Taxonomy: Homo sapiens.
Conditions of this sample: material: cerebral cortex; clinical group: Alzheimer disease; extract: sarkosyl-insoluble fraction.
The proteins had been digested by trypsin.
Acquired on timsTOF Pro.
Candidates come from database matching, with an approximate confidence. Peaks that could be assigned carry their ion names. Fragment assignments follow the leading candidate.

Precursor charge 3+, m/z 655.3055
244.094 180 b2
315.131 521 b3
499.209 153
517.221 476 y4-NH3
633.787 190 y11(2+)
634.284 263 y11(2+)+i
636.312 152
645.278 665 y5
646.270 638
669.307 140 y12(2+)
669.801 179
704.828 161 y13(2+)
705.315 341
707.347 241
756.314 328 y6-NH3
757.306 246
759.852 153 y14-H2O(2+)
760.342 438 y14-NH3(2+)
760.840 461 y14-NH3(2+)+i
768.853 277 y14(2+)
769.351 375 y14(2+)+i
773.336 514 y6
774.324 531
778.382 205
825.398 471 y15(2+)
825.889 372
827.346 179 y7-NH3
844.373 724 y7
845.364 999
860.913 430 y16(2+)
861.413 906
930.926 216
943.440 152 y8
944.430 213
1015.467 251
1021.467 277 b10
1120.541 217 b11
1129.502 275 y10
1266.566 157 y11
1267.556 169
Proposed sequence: NEAIQAAHDAVAQE[-18.0106]GQC[+71.0371]R [0.80]
Neutral mass: 1962.895 Da